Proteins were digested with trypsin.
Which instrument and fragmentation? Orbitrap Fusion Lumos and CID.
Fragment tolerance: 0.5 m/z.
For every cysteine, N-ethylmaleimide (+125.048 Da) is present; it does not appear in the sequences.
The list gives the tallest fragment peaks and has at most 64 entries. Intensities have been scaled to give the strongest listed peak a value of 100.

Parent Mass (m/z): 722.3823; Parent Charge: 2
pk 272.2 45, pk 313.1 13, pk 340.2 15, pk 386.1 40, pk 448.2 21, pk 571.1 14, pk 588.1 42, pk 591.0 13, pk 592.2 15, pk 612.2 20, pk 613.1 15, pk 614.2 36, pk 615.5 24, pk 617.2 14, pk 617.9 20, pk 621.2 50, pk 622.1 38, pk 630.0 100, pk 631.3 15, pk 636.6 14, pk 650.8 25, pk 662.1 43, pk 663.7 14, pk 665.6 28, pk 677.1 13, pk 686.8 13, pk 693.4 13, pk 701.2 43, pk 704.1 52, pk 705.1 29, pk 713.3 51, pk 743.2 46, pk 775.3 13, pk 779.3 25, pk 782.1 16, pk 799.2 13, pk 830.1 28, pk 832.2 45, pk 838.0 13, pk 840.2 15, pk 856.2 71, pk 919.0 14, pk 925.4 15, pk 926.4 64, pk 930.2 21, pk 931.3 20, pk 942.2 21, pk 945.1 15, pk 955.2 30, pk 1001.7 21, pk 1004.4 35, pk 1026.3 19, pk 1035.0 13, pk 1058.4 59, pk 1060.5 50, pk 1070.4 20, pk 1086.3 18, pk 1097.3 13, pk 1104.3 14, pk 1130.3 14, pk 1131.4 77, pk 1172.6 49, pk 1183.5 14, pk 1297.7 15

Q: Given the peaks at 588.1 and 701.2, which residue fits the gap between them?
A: The spacing comes out at 113.1. That corresponds to leucine or isoleucine (L/I), residue mass 113.1.

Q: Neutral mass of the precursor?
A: A neutral mass of 1442.750 Da follows from (m/z − 1.00728) × 2.

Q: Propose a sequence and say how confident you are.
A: AFAQAVLEDINPR (0.99)

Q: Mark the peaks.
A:
272.2 → y2
386.1 → y3
571.1 → b6-NH3
588.1 → b6
614.2 → y5
686.8 → y12++
701.2 → b7
713.3 → prec-H2O++
743.2 → y6
830.1 → b8
856.2 → y7
945.1 → b9
955.2 → y8
1026.3 → y9
1058.4 → b10
1172.6 → b11

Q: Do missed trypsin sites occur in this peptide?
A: Missed cleavages: none.

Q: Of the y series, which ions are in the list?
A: y2, y3, y5, y6, y7, y8, y9 and y12.

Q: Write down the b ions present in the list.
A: b6, b7, b8, b9, b10 and b11.

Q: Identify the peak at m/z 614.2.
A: m/z 614.2: y5, the last 5 residues (DINPR), charge 1+.